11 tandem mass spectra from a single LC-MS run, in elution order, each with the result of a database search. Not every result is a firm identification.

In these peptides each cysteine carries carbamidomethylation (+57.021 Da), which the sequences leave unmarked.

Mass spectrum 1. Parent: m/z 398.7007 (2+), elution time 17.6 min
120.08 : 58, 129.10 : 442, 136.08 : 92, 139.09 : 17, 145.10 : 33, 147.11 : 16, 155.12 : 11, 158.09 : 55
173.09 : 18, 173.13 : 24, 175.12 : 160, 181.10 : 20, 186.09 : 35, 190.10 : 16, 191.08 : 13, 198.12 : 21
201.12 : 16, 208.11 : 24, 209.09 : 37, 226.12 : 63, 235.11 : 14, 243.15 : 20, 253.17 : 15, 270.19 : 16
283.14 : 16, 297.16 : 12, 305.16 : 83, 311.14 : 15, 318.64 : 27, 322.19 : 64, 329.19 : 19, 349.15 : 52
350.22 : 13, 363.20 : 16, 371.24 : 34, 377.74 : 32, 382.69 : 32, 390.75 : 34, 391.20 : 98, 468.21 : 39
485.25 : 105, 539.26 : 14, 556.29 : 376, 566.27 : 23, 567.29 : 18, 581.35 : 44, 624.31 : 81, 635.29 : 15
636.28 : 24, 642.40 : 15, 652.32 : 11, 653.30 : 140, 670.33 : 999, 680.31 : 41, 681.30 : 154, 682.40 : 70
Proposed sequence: ATGGFSTR [0.45]
Peaks accounted for:
  175.12 y1
  624.31 y6
  120.08 imm. F
  158.09 y1-NH3
  145.10 a2
  567.29 y5
  173.09 b2
  363.20 y3

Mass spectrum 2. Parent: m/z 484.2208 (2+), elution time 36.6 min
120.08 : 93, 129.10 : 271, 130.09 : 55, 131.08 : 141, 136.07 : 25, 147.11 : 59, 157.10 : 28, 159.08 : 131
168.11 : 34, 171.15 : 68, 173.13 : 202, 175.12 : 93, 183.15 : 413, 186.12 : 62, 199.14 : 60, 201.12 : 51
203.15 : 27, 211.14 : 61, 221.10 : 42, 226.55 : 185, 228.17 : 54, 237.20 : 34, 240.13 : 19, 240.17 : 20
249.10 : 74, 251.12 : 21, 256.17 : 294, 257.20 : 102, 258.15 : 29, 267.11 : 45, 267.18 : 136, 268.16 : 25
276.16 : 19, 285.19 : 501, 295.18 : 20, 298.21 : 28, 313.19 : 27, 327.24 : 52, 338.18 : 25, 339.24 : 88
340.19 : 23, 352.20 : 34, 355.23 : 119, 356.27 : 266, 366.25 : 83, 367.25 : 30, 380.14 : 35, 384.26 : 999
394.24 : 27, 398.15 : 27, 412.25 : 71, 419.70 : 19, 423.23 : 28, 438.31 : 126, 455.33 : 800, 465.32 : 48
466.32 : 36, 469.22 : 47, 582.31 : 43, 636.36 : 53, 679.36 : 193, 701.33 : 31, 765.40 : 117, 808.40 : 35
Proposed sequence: EHMFFEK [0.80]
Peaks accounted for:
  129.10 y1-H2O
  120.08 imm. F
  249.10 b2-H2O
  147.11 y1
  130.09 y1-NH3
  267.11 b2
  380.14 b3-H2O
  701.33 y5
  258.15 y2-H2O
  423.23 y3
  398.15 b3
  419.70 y6^2+
  276.16 y2

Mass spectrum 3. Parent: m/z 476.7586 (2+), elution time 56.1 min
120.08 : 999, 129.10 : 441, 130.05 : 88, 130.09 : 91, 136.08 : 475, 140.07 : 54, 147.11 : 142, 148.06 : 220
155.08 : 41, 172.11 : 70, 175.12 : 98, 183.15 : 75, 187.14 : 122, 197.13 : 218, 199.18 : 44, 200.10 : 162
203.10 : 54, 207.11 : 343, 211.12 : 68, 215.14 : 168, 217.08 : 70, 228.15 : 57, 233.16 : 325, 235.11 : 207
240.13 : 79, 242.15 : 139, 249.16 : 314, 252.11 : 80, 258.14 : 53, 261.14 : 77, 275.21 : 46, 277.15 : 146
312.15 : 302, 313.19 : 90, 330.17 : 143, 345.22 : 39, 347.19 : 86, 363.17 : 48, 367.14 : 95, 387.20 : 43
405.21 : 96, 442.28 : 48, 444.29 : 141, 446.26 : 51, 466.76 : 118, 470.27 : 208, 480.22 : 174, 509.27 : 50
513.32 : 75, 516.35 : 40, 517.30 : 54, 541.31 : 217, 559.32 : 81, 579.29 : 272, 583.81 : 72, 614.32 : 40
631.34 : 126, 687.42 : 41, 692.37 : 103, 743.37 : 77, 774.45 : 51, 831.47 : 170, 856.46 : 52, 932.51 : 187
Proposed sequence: NHDLVIIE [0.85]
Specificity: one end was not made by the enzyme
Peaks accounted for:
  579.29 b5
  148.06 y1
  480.22 b4
  692.37 b6
  367.14 b3
  130.05 y1-H2O
  252.11 b2
  261.14 y2

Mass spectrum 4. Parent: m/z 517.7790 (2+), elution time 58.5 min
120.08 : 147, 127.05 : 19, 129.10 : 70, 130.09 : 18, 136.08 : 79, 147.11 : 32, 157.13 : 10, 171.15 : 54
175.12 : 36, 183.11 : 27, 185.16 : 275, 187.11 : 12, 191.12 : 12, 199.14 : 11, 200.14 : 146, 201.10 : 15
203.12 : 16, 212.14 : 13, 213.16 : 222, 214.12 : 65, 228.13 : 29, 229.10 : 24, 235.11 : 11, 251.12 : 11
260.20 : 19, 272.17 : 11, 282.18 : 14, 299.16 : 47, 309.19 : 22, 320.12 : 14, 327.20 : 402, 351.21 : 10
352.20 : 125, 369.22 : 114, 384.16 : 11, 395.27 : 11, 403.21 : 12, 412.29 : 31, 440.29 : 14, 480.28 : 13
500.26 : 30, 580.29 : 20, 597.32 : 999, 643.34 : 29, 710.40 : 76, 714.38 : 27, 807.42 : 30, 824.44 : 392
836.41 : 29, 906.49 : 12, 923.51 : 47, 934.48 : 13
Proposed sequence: no reliable match

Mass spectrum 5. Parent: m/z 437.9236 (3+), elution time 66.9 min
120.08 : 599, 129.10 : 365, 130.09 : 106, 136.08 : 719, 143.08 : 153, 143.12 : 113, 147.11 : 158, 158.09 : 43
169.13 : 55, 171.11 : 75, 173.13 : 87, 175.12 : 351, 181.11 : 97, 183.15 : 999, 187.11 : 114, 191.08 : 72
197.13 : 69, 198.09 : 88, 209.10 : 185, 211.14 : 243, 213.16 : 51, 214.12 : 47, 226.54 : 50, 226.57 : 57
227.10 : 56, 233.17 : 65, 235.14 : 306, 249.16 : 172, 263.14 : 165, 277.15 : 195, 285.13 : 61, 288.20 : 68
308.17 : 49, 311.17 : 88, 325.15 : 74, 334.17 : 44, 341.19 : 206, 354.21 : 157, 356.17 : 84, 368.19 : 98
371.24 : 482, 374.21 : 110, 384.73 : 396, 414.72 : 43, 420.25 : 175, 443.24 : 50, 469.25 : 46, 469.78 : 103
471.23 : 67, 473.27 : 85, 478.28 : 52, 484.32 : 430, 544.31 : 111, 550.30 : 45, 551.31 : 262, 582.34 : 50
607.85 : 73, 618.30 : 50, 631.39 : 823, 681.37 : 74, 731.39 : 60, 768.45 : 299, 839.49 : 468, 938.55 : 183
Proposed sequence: PIYVAHFLPVR [0.99]
Peaks accounted for:
  183.15 a2
  631.39 y5
  136.08 imm. Y
  120.08 imm. F
  371.24 y3
  839.49 y7
  484.32 y4
  384.73 y6^2+
  175.12 y1
  235.14 YV-CO internal
  768.45 y6
  551.31 y9^2+
  211.14 b2
  341.19 b6^2+
  277.15 IY internal
  209.10 AH internal
  938.55 y8
  420.25 y7^2+
  249.16 IY-CO internal
  263.14 YV internal
  354.21 y3-NH3
  143.12 VA-CO internal
  544.31 b5
  374.21 b3
  469.78 y8^2+
  181.11 AH-CO internal
  473.27 b4
  356.17 AHF internal
  171.11 VA internal
  681.37 b6
  607.85 y10^2+
  197.13 PV internal
  471.23 YVAH internal
  285.13 HF internal
  169.13 PV-CO internal
  469.25 AHFL internal
  334.17 YVA internal
  158.09 y1-NH3
  414.72 b7^2+

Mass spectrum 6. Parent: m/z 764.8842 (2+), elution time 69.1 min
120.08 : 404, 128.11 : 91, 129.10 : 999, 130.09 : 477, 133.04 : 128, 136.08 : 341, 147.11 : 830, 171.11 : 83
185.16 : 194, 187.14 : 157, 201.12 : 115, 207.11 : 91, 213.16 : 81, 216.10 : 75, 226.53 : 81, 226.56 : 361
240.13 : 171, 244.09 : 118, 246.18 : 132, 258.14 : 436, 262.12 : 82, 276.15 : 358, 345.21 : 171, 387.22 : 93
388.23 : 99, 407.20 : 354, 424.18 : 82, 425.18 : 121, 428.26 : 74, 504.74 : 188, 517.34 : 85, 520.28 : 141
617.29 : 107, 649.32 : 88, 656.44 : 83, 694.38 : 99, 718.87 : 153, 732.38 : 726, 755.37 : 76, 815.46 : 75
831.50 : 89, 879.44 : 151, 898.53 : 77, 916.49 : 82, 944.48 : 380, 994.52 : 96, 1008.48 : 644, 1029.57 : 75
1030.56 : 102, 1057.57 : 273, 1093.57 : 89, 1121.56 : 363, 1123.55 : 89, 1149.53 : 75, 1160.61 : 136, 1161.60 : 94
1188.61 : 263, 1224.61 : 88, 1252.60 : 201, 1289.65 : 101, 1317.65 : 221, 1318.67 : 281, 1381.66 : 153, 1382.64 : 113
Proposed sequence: M[+15.9949]TLDRFVEIMEK as its M+1 isotope [0.70]
Peaks accounted for:
  129.10 y1-H2O
  147.11 y1
  732.38 precursor-CH4SO^2+
  1008.48 b8
  130.09 y1-NH3
  258.14 y2-H2O
  120.08 imm. F
  944.48 b8-CH4SO
  1121.56 b9
  276.15 y2
  407.20 y3
  1057.57 b9-CH4SO
  1188.61 b10-CH4SO
  1317.65 b11-CH4SO
  1252.60 b10
  504.74 b8^2+
  1381.66 b11
  879.44 b7
  520.28 y4
  1093.57 a9
  649.32 y5
  1224.61 a10
  755.37 precursor-H2O^2+

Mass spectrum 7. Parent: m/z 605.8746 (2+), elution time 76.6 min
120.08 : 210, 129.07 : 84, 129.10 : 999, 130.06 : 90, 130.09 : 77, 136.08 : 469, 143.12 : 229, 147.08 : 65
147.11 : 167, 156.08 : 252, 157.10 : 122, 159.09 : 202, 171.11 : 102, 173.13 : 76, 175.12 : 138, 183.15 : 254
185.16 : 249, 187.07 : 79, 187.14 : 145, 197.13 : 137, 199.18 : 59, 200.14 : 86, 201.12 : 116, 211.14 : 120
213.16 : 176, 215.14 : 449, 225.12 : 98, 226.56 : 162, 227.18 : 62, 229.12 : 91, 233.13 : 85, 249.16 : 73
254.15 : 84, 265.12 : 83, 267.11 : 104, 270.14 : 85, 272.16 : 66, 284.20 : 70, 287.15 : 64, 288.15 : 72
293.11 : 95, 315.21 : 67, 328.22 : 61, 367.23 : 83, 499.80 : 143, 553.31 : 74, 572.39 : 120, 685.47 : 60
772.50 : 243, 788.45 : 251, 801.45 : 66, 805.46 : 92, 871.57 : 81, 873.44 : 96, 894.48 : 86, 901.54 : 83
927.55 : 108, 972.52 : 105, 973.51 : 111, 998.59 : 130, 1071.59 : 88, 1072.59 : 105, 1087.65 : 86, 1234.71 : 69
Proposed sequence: VLPILQETGLK [0.80]
Peaks accounted for:
  129.10 y1-H2O
  788.45 y7
  185.16 a2
  213.16 b2
  147.11 y1
  499.80 y9^2+
  998.59 y9
  901.54 y8
  130.09 y1-NH3

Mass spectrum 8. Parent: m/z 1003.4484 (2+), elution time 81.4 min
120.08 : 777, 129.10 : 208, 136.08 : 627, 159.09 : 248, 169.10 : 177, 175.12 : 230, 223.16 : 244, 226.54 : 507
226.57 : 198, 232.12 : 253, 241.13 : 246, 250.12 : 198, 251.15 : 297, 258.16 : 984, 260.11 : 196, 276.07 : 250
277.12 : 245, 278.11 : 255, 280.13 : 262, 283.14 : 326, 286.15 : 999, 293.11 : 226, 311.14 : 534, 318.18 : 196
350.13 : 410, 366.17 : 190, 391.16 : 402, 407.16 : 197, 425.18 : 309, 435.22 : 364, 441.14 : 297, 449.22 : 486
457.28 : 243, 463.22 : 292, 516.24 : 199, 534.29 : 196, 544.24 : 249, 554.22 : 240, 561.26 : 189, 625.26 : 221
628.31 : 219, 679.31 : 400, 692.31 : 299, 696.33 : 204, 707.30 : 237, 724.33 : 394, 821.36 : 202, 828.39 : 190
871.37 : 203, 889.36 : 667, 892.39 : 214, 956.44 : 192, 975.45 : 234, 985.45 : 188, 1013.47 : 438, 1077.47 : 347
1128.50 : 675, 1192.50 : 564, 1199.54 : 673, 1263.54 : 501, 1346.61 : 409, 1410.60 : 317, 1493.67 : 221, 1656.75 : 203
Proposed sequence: WVYFFAN[+0.9840]GQAEGNAQM[+15.9949]R [0.98]
Peaks accounted for:
  286.15 b2
  258.16 a2
  120.08 imm. F
  1128.50 y11-CH4SO
  1199.54 y12-CH4SO
  136.08 imm. Y
  1192.50 y11
  1263.54 y12
  449.22 b3
  1013.47 y10-CH4SO
  1346.61 y13-CH4SO
  391.16 FAN[+0.9840]G internal
  1077.47 y10
  1410.60 y13
  692.31 y6
  159.09 imm. W
  175.12 y1
  1493.67 y14-CH4SO
  628.31 y6-CH4SO
  892.39 y8
  821.36 y7
  828.39 y8-CH4SO

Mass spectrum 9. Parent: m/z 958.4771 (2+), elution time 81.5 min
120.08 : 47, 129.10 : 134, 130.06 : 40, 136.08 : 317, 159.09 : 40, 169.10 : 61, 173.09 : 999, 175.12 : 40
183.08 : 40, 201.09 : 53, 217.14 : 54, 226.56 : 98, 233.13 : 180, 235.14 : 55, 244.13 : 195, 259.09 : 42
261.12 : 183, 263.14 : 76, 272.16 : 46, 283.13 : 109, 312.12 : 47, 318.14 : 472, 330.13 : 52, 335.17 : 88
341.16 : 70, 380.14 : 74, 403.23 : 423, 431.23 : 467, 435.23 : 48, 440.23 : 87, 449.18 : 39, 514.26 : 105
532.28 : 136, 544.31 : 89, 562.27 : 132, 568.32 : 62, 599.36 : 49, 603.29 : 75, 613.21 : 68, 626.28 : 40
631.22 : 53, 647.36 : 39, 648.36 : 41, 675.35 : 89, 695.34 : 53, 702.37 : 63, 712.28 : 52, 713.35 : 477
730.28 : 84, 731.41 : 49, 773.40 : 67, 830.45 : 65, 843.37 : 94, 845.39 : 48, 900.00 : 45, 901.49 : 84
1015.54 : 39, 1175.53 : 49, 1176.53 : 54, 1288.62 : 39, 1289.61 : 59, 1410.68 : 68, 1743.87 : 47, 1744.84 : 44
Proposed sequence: EAEEGDVLKPGWVYVAPG [0.90]
Specificity: one end was not made by the enzyme
Peaks accounted for:
  173.09 y2
  431.23 YVAP internal
  136.08 imm. Y
  244.13 y3
  843.37 b8
  440.23 PGWV internal
  730.28 b7
  603.29 PGWVY internal
  341.16 PGW internal
  1410.68 b13
  613.21 b6-H2O
  201.09 b2
  631.22 b6
  712.28 b7-H2O
  330.13 b3
  1743.87 b16
  312.12 b3-H2O
  183.08 b2-H2O
  159.09 imm. W

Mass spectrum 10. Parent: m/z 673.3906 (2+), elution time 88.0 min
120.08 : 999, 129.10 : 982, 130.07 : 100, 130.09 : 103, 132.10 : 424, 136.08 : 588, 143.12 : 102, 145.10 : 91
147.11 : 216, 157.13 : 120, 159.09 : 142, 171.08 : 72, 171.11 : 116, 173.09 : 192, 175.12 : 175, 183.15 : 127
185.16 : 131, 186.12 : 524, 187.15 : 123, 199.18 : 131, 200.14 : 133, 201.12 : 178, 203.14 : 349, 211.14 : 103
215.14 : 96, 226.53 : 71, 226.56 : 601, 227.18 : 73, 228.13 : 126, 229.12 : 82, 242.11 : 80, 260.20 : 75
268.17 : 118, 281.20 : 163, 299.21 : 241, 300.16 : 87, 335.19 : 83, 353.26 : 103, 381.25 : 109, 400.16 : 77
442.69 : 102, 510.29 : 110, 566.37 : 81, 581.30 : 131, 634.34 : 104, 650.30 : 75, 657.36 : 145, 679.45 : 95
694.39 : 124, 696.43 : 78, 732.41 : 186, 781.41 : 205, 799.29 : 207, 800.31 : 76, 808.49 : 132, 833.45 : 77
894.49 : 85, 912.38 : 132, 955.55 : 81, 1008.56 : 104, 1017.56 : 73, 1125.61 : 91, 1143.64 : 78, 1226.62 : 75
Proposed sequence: GKIPLGIEFSTAL [0.50]; or GKIPLGIEFSTAI [0.50]
Mass alone cannot separate the I and L versions.
Peaks accounted for (first sequence):
  120.08 imm. F
  186.12 b2
  132.10 y1
  203.14 y2
  299.21 b3
  281.20 b3-H2O
  657.36 PLGIEF internal
  808.49 b8
  268.17 PLG internal
  510.29 PLGIE internal
  381.25 IPLG internal
  679.45 b7
  300.16 GIE internal
  566.37 b6
  1143.64 b11

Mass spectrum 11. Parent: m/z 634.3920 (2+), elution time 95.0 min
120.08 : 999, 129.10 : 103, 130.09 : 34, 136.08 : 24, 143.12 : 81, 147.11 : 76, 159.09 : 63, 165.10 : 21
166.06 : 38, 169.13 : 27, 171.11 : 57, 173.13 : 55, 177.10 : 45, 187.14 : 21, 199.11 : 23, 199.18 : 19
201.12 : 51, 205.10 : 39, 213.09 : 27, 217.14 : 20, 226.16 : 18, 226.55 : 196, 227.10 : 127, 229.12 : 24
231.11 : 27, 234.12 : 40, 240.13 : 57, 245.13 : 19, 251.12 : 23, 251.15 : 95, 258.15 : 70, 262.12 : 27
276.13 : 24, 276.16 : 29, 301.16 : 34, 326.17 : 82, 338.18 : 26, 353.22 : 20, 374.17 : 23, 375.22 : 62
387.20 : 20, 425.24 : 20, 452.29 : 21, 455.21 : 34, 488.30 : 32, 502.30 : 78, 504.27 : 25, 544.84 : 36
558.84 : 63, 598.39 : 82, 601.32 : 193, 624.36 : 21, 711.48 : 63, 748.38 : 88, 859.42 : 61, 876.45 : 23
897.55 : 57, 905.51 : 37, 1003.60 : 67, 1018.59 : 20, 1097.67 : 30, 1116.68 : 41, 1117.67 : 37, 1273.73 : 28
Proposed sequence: AVSLWIGPALLK [0.99]
Specificity: one end was not made by the enzyme
Peaks accounted for:
  129.10 y1-H2O
  598.39 y6
  143.12 a2
  147.11 y1
  258.15 b3
  711.48 y7
  159.09 imm. W
  897.55 y8
  240.13 b3-H2O
  171.11 b2
  130.09 y1-NH3
  1097.67 y10
  353.22 b4-H2O

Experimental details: Origin (species): Fervidobacterium pennivorans DSM 9078. The sample: strain: DSM 9078; genome: CP003260. Enzymatic digestion was performed using trypsin. Acquisition instrument: Orbitrap Exploris 480.